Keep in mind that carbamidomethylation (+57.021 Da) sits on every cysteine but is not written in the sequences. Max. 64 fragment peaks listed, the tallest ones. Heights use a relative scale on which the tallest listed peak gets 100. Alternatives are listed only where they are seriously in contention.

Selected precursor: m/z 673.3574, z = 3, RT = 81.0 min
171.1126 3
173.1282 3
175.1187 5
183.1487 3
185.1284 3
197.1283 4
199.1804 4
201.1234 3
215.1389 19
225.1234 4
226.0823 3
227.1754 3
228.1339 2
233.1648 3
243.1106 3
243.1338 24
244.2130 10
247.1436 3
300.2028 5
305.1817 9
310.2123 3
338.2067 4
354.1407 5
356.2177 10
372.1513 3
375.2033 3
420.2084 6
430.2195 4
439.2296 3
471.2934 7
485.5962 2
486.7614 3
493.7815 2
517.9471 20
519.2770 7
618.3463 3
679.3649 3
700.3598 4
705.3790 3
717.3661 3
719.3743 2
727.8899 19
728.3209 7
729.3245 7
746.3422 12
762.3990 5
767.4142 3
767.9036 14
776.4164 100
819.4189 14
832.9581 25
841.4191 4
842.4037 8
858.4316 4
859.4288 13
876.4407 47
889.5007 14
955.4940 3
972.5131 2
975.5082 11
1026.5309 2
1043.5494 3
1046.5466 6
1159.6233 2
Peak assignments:
mz,ion
305.1817,y3+ +GTK
420.2084,y4+ +D
519.2770,y5+ +V
618.3463,y6+ +V
705.3790,y7+ +S
762.3990,y8+ +G
819.4189,y9+ +G
876.4407,y10+ +G
975.5082,y11+ +V
1046.5466,y12+ +A
1159.6233,y13+ +L
767.4142,y16++ +NFL
372.1513,b3+ +ENQ
746.3422,b6+ +INF
859.4288,b7+ +L
972.5131,b8+ +L
1043.5494,b9+ +A
858.4316,y10-H2O+
226.0823,b2-H2O+
354.1407,b3-H2O+
729.3245,b6-NH3+
841.4191,b7-H2O+
842.4037,b7-NH3+
955.4940,b8-NH3+
1026.5309,b9-NH3+
228.1339,internal AVG
375.2033,internal INF
Rank 1: ENQINFLLAVGGGSVVDGTK
Certainty: very strong, 99%
Formula: C88H144N24O30 | Monoisotopic mass: 2017.0480 Da | Precursor mass error: +1.2 ppm | Explained intensity: 35% | Cleavages seen: 14 of 19 | Protein: Alcohol dehydrogenase, putative (EHI_088020, C4M6R1)

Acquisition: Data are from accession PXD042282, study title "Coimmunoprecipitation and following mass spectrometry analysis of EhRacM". The sample comes from Entamoeba histolytica HM-1:IMSS. Experimental condition: strain: HM-1:IMSS; material: trophozoites; genotype: empty vector (pEhEx-HA mock); treatment: DSP crosslinking; medium: BIS medium; extract: anti-HA co-immunoprecipitation eluate. The digest was prepared with trypsin. Acquired on Orbitrap Fusion Lumos.